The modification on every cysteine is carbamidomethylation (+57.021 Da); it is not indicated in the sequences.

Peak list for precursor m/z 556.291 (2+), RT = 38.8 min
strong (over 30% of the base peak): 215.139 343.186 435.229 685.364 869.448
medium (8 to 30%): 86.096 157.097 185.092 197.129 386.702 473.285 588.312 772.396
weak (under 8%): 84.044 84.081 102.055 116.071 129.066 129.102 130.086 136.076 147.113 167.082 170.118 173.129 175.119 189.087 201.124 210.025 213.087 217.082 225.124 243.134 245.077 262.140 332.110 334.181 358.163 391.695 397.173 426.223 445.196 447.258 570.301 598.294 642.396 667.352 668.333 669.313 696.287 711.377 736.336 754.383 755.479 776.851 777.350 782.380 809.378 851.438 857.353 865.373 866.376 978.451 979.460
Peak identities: y1 +R = 175.119, y5 = 473.285, y6 +N(deam) = 588.312, y7 +P = 685.364, y7++ = 343.186, y8 +S = 772.396, y8++ = 386.702, y9 +P = 869.448, y9++ = 435.229, b2 +EI = 243.134, y7-NH3 = 668.333, y8-H2O = 754.383, y9-H2O = 851.438, y9-H2O++ = 426.223, b2-H2O = 225.124, a1 = 102.055, a2 = 215.139, GA internal = 129.066, PS-CO internal = 157.097, PS-H2O internal = 167.082, PS internal = 185.092, PN(deam) internal = 213.087, PSPN(deam) internal = 397.173, Imm-E-H2O = 84.044, Imm-L/I = 86.096
Plausible peptides: {"EIPSPN(deam)GGAIR": "99%"}
Mods: deamidation on N6
Chemical formula: C47H78N14O17
Calculated mass: 1110.5669 Da
Bonds covered: 6 of 10
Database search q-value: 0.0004
Species: Pisum sativum

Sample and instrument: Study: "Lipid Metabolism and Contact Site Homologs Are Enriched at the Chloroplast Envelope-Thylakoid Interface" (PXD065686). In terms of species, the sample is from Lathyrus oleraceus. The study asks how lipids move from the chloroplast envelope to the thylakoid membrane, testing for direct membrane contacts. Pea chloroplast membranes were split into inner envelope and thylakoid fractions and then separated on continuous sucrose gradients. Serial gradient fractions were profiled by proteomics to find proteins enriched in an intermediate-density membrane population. Sample details: material: chloroplast membrane fraction; extract: sucrose gradient membrane fraction, in-gel tryptic digest. Proteins were proteolysed with trypsin. The instrument was Orbitrap Eclipse.